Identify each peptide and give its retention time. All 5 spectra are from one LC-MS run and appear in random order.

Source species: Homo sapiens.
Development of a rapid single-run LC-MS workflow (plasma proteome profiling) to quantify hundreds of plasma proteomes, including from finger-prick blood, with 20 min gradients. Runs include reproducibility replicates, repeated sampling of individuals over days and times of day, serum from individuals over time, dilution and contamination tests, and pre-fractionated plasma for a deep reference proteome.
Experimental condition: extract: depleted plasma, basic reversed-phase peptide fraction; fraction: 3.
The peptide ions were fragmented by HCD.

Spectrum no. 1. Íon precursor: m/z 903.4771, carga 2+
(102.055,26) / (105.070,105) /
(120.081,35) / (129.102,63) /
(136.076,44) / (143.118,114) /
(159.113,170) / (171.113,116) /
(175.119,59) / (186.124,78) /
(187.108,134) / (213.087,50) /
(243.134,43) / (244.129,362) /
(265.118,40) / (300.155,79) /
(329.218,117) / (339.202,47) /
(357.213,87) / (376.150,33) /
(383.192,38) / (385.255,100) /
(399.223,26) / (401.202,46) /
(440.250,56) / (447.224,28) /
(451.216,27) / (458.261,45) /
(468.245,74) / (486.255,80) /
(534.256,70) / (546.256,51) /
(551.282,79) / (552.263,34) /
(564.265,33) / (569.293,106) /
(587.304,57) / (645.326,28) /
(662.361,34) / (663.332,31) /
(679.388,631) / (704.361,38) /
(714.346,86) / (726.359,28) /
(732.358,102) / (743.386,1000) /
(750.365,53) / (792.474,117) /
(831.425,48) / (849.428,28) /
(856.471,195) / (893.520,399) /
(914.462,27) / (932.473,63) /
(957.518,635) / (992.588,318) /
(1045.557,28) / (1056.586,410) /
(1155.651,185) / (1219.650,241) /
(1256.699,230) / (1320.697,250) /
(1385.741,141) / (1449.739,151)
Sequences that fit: {"SVGLETYVTIPNM[+15.9949]PIR": "almost certain"}
Assigned peaks:
* 743.386 = y6+
* 957.518 = y8+
* 679.388 = y6-CH4SO+
* 1056.586 = y9+
* 893.520 = y8-CH4SO+
* 244.129 = b3+
* 992.588 = y9-CH4SO+
* 1320.697 = y11+
* 1219.650 = y10+
* 1256.699 = y11-CH4SO+
* 856.471 = y7+
* 1155.651 = y10-CH4SO+
* 159.113 = a2+
* 1449.739 = y12+
* 1385.741 = y12-CH4SO+
* 187.108 = b2+
* 792.474 = y7-CH4SO+
* 329.218 = a4+
* 171.113 = int(GL)
* 143.118 = int(GL-CO)
* 569.293 = b6-H2O+
* 732.358 = b7-H2O+
* 385.255 = y3+
* 357.213 = b4+
* 486.255 = b5+
* 300.155 = int(GLE)
* 468.245 = b5-H2O+
* 932.473 = b9-H2O+
* 175.119 = y1+
* 587.304 = b6+
* 750.365 = b7+
* 831.425 = b8-H2O+
* 339.202 = b4-H2O+
* 401.202 = int(GLET)
* 458.261 = a5+
* 136.076 = immonium Y
* 243.134 = int(LE)
* 265.118 = int(TY)
* 1045.557 = b10-H2O+
* 849.428 = b8+
* 726.359 = y6-NH3+
* 399.223 = int(VGLE)
* 102.055 = immonium E
Recorded at 93.5 min

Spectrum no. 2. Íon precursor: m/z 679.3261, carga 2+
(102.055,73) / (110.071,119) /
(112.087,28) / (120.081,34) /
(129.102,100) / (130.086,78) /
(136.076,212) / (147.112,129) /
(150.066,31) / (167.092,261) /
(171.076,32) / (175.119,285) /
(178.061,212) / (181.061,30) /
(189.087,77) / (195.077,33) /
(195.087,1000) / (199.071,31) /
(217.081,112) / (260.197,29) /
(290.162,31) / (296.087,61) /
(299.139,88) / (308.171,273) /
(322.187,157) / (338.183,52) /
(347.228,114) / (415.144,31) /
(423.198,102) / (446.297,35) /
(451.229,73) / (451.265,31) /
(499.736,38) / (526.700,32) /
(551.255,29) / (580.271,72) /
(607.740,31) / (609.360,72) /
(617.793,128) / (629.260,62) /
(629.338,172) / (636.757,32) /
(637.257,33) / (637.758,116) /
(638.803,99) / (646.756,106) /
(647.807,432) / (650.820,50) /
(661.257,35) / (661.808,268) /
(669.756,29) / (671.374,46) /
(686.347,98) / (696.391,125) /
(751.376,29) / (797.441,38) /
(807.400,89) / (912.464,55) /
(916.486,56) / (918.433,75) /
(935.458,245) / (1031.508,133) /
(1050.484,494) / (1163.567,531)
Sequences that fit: {"GHLDQQVEEFR": "almost certain"}
Assigned peaks:
* 195.087 = b2+
* 1163.567 = y9+
* 1050.484 = y8+
* 175.119 = y1+
* 308.171 = b3+
* 167.092 = a2+
* 935.458 = y7+
* 322.187 = y2+
* 110.071 = immonium H
* 423.198 = b4+
* 807.400 = y6+
* 918.433 = y7-NH3+
* 451.229 = y3+
* 102.055 = immonium E
* 580.271 = y4+
* 650.820 = y10++
* 120.081 = immonium F
* 290.162 = b3-H2O+
* 551.255 = b5+
* 112.087 = immonium R-NH3
Recorded at 51.8 min

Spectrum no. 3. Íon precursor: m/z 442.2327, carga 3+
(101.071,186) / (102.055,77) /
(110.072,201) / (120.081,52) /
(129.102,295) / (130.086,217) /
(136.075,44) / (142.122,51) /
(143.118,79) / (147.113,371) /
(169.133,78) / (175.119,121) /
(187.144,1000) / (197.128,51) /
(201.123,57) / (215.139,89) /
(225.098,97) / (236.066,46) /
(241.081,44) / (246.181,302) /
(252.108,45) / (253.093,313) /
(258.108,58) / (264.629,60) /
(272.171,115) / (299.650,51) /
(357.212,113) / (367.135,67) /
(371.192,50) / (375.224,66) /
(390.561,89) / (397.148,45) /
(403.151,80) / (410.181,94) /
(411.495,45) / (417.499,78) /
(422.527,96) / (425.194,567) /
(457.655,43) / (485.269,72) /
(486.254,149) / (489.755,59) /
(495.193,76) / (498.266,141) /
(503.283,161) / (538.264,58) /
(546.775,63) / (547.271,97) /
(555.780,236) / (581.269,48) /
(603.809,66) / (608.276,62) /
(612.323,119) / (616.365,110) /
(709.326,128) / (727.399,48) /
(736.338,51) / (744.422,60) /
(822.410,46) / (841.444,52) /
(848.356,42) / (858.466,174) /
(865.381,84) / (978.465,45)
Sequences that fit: {"TLDHNQLQEVK": "almost certain"}
Assigned peaks:
* 187.144 = a2+
* 147.113 = y1+
* 253.093 = int(DH)
* 246.181 = y2+
* 129.102 = y1-H2O+
* 555.780 = y9++
* 130.086 = y1-NH3+
* 110.072 = immonium H
* 101.071 = immonium Q
* 858.466 = y7+
* 503.283 = y4+
* 486.254 = y4-NH3+
* 498.266 = y8++
* 709.326 = b6+
* 612.323 = y10++
* 357.212 = y3-H2O+
* 616.365 = y5+
* 547.271 = y9-NH3++
* 225.098 = int(DH-CO)
* 215.139 = b2+
* 102.055 = immonium E
* 495.193 = int(DHNQ)
* 485.269 = y4-H2O+
* 367.135 = int(DHN)
* 375.224 = y3+
* 603.809 = y10-NH3++
* 546.775 = y9-H2O++
* 744.422 = y6+
* 489.755 = y8-NH3++
* 258.108 = int(QE)
* 841.444 = y7-NH3+
* 197.128 = b2-H2O+
* 371.192 = int(LQE)
* 581.269 = b5+
* 727.399 = y6-NH3+
* 822.410 = b7+
* 252.108 = int(HN)
Recorded at 37.1 min

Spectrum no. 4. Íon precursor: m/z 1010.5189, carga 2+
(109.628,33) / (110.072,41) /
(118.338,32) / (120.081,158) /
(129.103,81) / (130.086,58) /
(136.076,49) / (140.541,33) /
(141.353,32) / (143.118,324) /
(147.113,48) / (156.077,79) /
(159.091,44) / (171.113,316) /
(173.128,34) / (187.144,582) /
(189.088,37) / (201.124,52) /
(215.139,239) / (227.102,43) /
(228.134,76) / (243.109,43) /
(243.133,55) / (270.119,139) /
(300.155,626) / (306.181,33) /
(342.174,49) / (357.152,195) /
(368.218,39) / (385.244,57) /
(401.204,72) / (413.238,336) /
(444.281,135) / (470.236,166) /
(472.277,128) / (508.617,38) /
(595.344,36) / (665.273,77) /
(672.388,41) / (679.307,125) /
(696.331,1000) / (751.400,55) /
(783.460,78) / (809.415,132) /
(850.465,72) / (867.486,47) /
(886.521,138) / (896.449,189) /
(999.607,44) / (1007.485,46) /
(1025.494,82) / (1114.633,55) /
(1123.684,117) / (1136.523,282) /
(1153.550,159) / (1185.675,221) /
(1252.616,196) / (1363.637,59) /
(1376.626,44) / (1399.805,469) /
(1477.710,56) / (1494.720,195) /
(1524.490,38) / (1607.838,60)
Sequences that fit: {"GIEILNQVQESLPELSNH": "almost certain"}
Assigned peaks:
* 696.331 = y6+
* 300.155 = b3+
* 413.238 = b4+
* 143.118 = a2+
* 171.113 = b2+
* 1136.523 = y10-NH3+
* 215.139 = int(IE-CO)
* 1252.616 = y11+
* 357.152 = y3+
* 1494.720 = y13+
* 896.449 = y8+
* 470.236 = y4+
* 1153.550 = y10+
* 270.119 = y2+
* 809.415 = y7+
* 679.307 = y6-NH3+
* 1025.494 = y9+
* 156.077 = y1+
* 228.134 = int(LN)
* 850.465 = b8-NH3+
* 1363.637 = y12-NH3+
* 385.244 = a4+
* 243.133 = int(IE)
* 751.400 = b7-NH3+
* 201.124 = int(SL)
* 342.174 = int(NQV)
* 867.486 = b8+
* 1007.485 = y9-H2O+
* 227.102 = int(PE)
* 243.109 = int(NQ)
* 110.072 = immonium H
* 173.128 = int(SL-CO)
Recorded at 97.0 min

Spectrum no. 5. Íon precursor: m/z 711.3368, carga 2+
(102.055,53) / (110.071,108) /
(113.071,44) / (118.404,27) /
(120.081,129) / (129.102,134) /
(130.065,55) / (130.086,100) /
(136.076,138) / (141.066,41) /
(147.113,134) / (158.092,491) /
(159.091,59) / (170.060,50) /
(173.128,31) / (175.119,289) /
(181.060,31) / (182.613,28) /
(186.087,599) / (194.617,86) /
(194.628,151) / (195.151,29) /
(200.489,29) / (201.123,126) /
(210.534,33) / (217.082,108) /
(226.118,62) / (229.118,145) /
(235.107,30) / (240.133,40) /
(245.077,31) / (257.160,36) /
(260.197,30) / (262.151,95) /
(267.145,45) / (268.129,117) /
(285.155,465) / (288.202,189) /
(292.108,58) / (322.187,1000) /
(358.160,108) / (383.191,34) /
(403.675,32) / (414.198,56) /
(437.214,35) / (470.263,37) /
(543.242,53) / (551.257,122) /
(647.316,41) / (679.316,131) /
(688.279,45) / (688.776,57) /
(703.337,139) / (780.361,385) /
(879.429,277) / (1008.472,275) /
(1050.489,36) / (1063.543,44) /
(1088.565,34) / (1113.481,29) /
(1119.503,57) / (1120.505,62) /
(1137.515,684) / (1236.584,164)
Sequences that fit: {"NAVEEVTQNN[+0.9840]FR": "almost certain"}
Assigned peaks:
* 322.187 = y2+
* 1137.515 = y9+
* 186.087 = b2+
* 158.092 = a2+
* 285.155 = b3+
* 780.361 = y6+
* 175.119 = y1+
* 879.429 = y7+
* 1008.472 = y8+
* 1236.584 = y10+
* 229.118 = int(VE)
* 679.316 = y5+
* 120.081 = immonium F
* 201.123 = int(VT)
* 551.257 = y4+
* 268.129 = b3-NH3+
* 358.160 = int(VEE)
* 1120.505 = y9-H2O+ 13C
* 1119.503 = y9-H2O+
* 414.198 = b4+
* 543.242 = b5+
* 102.055 = immonium E
* 267.145 = b3-H2O+
* 257.160 = a3+
* 437.214 = y3+
* 173.128 = int(VT-CO)
Recorded at 62.7 min